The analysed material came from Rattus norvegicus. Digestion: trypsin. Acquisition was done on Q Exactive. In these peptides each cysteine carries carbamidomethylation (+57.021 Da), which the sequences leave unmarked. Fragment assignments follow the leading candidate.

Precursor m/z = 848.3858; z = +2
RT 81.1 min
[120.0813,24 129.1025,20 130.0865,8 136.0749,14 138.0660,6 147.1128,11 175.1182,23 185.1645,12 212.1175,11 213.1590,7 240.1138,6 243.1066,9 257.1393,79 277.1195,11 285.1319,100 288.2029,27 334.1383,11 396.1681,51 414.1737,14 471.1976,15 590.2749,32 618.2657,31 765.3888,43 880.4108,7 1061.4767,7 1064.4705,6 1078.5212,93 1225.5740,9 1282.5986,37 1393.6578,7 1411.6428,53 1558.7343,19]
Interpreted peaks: {"y1 +R": 175.1182, "y2 +L": 288.2029, "y6": 765.3888, "y7 +D": 880.4108, "y9 +PT": 1078.5212, "y10 +F": 1225.5740, "y11 +G": 1282.5986, "y12 +E": 1411.6428, "y13 +F": 1558.7343, "b2 +HF": 285.1319, "b3 +E": 414.1737, "b4 +G": 471.1976, "b5 +F": 618.2657, "y9-17": 1061.4767, "y12-18": 1393.6578, "b3-18": 396.1681, "a2": 257.1393, "int(FE)": 277.1195, "int(FEG)": 334.1383, "immonium F": 120.0813}
Proposed peptides: {"HFEGFPTDSNFELR": "confident"}
Formula: C77H106N20O24
Theoretical neutral mass: 1694.7689 Da
Error: -7.0 ppm
Bond coverage: 9 of 13
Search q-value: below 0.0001
From protein: Prostaglandin reductase 1 (Ptgr1, P97584)
Protein positions: 12-25
Measured neutral mass: 1694.757 Da